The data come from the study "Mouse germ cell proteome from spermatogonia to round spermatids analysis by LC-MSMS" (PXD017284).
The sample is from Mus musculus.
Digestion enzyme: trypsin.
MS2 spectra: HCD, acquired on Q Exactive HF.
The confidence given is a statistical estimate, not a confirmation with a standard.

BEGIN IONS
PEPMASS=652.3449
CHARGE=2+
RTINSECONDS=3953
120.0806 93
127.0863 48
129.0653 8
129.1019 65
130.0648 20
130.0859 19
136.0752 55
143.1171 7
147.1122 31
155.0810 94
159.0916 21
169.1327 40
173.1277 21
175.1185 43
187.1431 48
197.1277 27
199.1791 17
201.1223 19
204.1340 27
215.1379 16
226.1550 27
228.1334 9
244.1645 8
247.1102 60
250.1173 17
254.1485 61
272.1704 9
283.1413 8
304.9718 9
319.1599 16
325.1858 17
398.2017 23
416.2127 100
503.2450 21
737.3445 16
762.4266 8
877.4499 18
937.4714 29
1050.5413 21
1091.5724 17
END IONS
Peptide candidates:
1. GPVLSLSFSPN(deam)GK (prob. 0.98)
Modified residues: deamidation on N11
Chemical formula: C59H94N14O19
Calculated monoisotopic mass: 1302.6820 Da
Matched intensity: 63%
Bonds covered: 8 of 12
Protein match: TAF5-like RNA polymerase II p300/CBP-associated factor-associated factor 65 kDa subunit 5L (Taf5l, Q91WQ5)
Location: 469-481
Order taken from the database: G1-P2, L4-L6, S7-F8
Assigned peaks:
  120.0806 imm F
  127.0863 a2
  129.1019 y1-H2O
  130.0859 y1-NH3
  147.1122 y1
  155.0810 b2
  169.1327 internal PV-CO
  173.1277 internal LS-CO
  197.1277 internal PV
  201.1223 internal LS
  204.1340 y2
  226.1550 a3
  254.1485 b3
  319.1599 y3
  398.2017 y4-H2O
  416.2127 y4
  503.2450 y5
  737.3445 y7
  1050.5413 y10